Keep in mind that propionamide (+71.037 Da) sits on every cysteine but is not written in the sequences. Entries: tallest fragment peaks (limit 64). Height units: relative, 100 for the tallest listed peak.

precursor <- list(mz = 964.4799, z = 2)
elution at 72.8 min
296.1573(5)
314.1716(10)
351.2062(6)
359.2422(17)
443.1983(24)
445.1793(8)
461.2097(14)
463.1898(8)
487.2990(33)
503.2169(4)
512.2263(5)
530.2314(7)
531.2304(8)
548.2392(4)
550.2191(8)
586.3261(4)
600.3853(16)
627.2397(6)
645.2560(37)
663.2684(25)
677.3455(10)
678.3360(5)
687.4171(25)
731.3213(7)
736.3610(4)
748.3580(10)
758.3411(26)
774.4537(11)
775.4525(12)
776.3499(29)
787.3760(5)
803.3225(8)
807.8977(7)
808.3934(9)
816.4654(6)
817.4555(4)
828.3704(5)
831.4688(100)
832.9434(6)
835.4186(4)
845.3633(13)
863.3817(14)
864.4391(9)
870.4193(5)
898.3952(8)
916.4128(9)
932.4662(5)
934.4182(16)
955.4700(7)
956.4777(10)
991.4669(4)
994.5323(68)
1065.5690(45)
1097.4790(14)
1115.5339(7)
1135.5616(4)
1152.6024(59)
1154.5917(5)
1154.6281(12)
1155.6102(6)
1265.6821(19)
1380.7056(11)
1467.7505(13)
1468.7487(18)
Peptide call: EALM[+15.9949]SDLSAYGSSIQALR
Estimated confidence: confident, 99%
PTMs: oxidation on M4
Calculated monoisotopic mass: 1926.9357 Da
Precursor mass error: +5.0 ppm
Cleavages seen: 14 of 17
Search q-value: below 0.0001
Protein: Spectrin alpha chain, non-erythrocytic 1 (SPTAN1, Q13813)
Protein positions: 933-950
Termini: one end was not made by the enzyme
Peak annotations: [(296.1573, "b3-H2O+"), (314.1716, "b3+"), (359.2422, "y3+"), (443.1983, "b4-H2O+"), (461.2097, "b4+"), (463.1898, "internal LM[+15.9949]SD"), (487.2990, "y4+"), (530.2314, "b5-H2O+"), (548.2392, "b5+"), (600.3853, "y5+"), (645.2560, "b6-H2O+"), (663.2684, "b6+"), (687.4171, "y6+"), (748.3580, "a7+"), (758.3411, "b7-H2O+"), (774.4537, "y7+"), (776.3499, "b7+"), (807.8977, "y15++"), (808.3934, "y15++ 13C"), (831.4688, "y8+"), (845.3633, "b8-H2O+"), (863.3817, "b8+"), (864.4391, "y16++"), (870.4193, "b9-CH4SO+"), (916.4128, "b9-H2O+"), (934.4182, "b9+"), (955.4700, "parent-H2O++"), (994.5323, "y9+"), (1065.5690, "y10+"), (1097.4790, "b10+"), (1135.5616, "y11-NH3+"), (1152.6024, "y11+"), (1265.6821, "y12+"), (1380.7056, "y13+"), (1467.7505, "y14+"), (1468.7487, "y14+ 13C")]

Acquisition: Taxon: Homo sapiens. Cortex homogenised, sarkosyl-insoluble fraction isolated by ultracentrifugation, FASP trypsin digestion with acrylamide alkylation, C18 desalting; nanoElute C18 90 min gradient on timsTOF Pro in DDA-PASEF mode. Sample conditions: material: cerebral cortex; clinical group: Alzheimer disease; extract: sarkosyl-insoluble fraction. The protein sample was treated with trypsin for digestion. The instrument was timsTOF Pro.